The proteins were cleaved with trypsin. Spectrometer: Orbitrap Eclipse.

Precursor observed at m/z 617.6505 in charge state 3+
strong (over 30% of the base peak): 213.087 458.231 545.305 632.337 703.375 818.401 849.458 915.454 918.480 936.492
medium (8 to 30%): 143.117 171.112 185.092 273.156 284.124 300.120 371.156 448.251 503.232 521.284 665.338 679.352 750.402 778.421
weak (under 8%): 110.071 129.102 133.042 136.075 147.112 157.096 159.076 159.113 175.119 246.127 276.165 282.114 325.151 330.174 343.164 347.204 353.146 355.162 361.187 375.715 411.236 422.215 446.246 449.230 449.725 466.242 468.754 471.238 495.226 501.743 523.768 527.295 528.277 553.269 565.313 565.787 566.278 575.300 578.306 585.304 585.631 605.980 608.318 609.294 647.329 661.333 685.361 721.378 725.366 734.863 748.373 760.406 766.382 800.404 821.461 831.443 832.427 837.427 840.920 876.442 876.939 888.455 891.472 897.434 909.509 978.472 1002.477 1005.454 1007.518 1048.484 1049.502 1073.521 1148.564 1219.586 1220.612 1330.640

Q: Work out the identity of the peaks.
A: 110.071 [imm H]; 129.102 [internal GV-CO]; 143.117 [a2]; 157.096 [internal GV]; 159.076 [internal AS]; 171.112 [b2]; 175.119 [y1]; 185.092 [internal SP]; 213.087 [internal PD]; 273.156 [y5(2+)]; 276.165 [y2]; 284.124 [internal PDA]; 300.120 [internal SPD]; 330.174 [y3-NH3]; 347.204 [y3]; 371.156 [internal ASPD]; 448.251 [y4]; 449.230 [y9-H2O(2+)]; 458.231 [y9(2+)]; 468.754 [b11(2+)]; 501.743 [y10(2+)]; 521.284 [b6]; 527.295 [y5-H2O]; 528.277 [y5-NH3]; 545.305 [y5]; 565.787 [b13-H2O(2+)]; 578.306 [b7]; 632.337 [y6]; 647.329 [b8-H2O]; 665.338 [b8]; 685.361 [y7-H2O]; 703.375 [y7]; 725.366 [y15-H2O(2+)]; 760.406 [b9-H2O]; 778.421 [b9]; 818.401 [y8]; 821.461 [a10]; 831.443 [b10-H2O]; 840.920 [y18(2+)]; 849.458 [b10]; 876.442 [y19(2+)]; 876.939 [y19(2+) iso1]; 897.434 [y9-H2O]; 915.454 [y9]; 918.480 [b11-H2O]; 936.492 [b11]; 1002.477 [y10]; 1073.521 [y11]; 1148.564 [b13]

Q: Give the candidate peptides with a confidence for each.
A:
1. VAGGVHGSLASPDASPTATR, almost certain

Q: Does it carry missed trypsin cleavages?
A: No, none.

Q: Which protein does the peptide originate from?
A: DUF803 domain-containing protein (TGME49_312622, S8EUE6), residues 777 to 796.

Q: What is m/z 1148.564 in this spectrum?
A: The peak at m/z 1148.564 comes from b13, that is, the first 13 residues (VAGGVHGSLASPD), charge 1+.